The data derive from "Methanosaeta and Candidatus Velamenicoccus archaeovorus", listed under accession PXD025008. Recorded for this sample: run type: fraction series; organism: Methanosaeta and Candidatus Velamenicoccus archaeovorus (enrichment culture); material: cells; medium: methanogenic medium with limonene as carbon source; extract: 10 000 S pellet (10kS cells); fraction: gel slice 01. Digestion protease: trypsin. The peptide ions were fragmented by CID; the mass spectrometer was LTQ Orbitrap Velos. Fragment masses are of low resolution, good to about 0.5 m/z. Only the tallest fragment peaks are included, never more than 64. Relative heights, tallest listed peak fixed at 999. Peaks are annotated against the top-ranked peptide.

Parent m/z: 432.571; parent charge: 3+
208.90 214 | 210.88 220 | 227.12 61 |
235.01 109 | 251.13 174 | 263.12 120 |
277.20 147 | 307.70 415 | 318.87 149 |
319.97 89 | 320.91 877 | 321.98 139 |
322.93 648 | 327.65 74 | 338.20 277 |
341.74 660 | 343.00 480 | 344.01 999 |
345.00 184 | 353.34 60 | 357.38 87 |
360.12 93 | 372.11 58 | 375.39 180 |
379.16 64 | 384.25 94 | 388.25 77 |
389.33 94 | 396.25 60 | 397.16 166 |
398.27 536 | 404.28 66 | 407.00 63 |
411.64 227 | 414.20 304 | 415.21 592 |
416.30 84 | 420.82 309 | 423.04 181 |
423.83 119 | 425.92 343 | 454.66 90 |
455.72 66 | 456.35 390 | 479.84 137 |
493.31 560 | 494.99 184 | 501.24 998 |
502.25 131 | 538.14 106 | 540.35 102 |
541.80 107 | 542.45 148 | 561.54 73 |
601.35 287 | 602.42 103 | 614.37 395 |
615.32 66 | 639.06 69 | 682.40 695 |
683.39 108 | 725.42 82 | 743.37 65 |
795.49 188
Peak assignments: 338.20 y2+ +YR; 501.24 y3+ +Y; 251.13 y3++; 614.37 y4+ +L; 307.70 y4++; 743.37 y5+ +E; 372.11 y5++; 420.82 y6++ +P; 357.38 b3+ +KID; 456.35 b4+ +V; 277.20 b5++ +P; 682.40 b6+ +E; 341.74 b6++; 795.49 b7+ +L; 398.27 b7++; 479.84 b8++ +Y; 561.54 b9++ +Y; 725.42 y5-H2O+; 389.33 b7-H2O++; 502.25 y3+ isotope; 615.32 y4+ isotope; 683.39 b6+ isotope
Call: KIDVPELYYR (99%)
Chemical formula: C61H94N14O17
Monoisotopic mass: 1294.6921 Da
Bond coverage: 7 of 9